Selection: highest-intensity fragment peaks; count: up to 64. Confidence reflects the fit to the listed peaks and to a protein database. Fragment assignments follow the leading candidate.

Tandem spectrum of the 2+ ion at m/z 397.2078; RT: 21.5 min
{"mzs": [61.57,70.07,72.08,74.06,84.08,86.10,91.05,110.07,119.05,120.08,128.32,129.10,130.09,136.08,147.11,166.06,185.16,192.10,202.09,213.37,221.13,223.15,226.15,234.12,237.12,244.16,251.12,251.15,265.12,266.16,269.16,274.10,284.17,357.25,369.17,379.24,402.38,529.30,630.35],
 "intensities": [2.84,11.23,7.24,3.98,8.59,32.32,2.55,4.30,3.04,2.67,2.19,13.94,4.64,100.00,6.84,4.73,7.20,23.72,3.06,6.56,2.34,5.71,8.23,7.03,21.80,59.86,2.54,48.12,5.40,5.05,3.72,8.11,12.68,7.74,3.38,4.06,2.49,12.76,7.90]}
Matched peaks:
* 147.11 = y1
* 244.16 = y2
* 357.25 = y3
* 529.30 = y5
* 630.35 = y6
* 265.12 = b2
* 129.10 = y1-H2O
* 130.09 = y1-NH3
* 226.15 = y2-H2O
* 237.12 = a2
* 274.10 = int. TGD
* 70.07 = immonium P
* 74.06 = immonium T
* 84.08 = immonium K-NH3
* 86.10 = immonium L/I
* 136.08 = immonium Y
ID: YTGDIPK (0.99)
Modified residues: none | Matched intensity: 65% | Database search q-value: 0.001 | Precursor neutral mass: 792.401 Da | Residues the ladder does not order: G3-D4

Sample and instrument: Source species: Maribacter sp. MAR_2009_72. Recorded for this sample: strain: MAR_2009_72 (DSM 29384); material: cells; medium: HaHa_100V with 0.3 g/L casamino acids; treatment: galactose; dose: 2 g/L; time: harvest at OD600 0.25. Protein digestion was performed with trypsin. Fragment spectra were generated by HCD and measured on Q Exactive HF.